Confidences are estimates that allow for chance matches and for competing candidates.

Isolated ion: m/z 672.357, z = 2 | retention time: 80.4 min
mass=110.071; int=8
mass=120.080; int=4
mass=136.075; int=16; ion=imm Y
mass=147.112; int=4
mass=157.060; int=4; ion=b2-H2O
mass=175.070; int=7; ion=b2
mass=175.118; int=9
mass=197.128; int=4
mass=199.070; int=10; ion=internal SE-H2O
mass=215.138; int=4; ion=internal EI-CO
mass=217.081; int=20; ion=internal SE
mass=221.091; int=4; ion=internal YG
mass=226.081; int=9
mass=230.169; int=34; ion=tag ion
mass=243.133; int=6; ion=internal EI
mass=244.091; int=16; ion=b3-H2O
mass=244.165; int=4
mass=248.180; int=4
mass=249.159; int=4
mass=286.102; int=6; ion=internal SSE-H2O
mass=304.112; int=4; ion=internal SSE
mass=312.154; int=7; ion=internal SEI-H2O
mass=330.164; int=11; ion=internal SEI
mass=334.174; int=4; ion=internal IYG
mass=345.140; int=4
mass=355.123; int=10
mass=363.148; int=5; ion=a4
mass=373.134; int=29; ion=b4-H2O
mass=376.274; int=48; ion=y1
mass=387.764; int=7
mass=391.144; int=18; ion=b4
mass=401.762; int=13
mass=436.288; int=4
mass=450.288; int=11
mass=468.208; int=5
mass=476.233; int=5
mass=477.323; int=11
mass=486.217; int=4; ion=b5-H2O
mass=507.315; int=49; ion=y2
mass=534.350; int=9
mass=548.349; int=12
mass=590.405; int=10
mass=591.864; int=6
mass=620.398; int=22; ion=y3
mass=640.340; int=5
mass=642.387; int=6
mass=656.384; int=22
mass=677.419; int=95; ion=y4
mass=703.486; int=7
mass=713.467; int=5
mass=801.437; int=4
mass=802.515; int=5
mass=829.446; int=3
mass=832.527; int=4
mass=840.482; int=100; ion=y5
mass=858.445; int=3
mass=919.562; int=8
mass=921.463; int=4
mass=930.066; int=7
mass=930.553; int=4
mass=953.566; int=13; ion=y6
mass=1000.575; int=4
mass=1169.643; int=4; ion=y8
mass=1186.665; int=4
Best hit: SSSEIYGLMK[TMT6plex]
Confidence: 99%
Monoisotopic mass: 1342.7005 Da | Share of listed intensity explained: 68% | Bond coverage: 7 of 9 | Precursor neutral mass: 1342.699 Da | Order not fixed by the main ion series: S3-E4

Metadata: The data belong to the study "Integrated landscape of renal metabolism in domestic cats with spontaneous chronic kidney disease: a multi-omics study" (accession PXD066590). Source organism: Felis catus. Cleavage enzyme: trypsin. Tandem mass spectra were obtained on Orbitrap Fusion Lumos.